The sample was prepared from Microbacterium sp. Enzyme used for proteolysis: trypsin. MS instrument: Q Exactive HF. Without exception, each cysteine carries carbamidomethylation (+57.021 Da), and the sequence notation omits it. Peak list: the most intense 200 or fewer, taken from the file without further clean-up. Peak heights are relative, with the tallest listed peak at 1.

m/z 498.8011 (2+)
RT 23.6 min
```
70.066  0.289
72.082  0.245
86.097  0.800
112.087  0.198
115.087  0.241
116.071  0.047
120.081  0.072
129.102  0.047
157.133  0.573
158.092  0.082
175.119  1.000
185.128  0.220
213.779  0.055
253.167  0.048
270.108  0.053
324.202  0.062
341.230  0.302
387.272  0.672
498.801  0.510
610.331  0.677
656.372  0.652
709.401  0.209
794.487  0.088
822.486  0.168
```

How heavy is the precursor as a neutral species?
With 1.00728 as the proton mass, (m/z − 1.00728) × 2 = 995.588 Da.

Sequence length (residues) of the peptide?
9 amino acid residues.

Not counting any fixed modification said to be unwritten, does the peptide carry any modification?
The answer is no.

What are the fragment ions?
175.119 -> y1 +R, 387.272 -> y3 +VI, 656.372 -> y6 +PGD, 185.128 -> b2 +AL, 341.230 -> b3 +R, 610.331 -> b6 +PGD, 709.401 -> b7 +V, 822.486 -> b8 +I, 158.092 -> y1-NH3, 324.202 -> b3-NH3, 157.133 -> a2, 794.487 -> a8, 498.801 -> prec²⁺, 270.108 -> int. PGD, 70.066 -> imm(P), 72.082 -> imm(V), 86.097 -> imm(L/I), 112.087 -> imm(R-NH3)

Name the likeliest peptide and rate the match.
ALRPGDVIR
Match confidence: very strong, 99%

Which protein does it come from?
Leucyl aminopeptidase (NMQ05_08370, A0ACD4BAJ5, Microbacterium maritypicum), residues 306 to 314 (not unique: other genes encoding it, 1).

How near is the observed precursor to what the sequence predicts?
m/z (calc) = 498.8011; error = 0.0 ppm.

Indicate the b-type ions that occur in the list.
b2, b3, b6, b7 and b8.

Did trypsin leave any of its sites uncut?
No, none.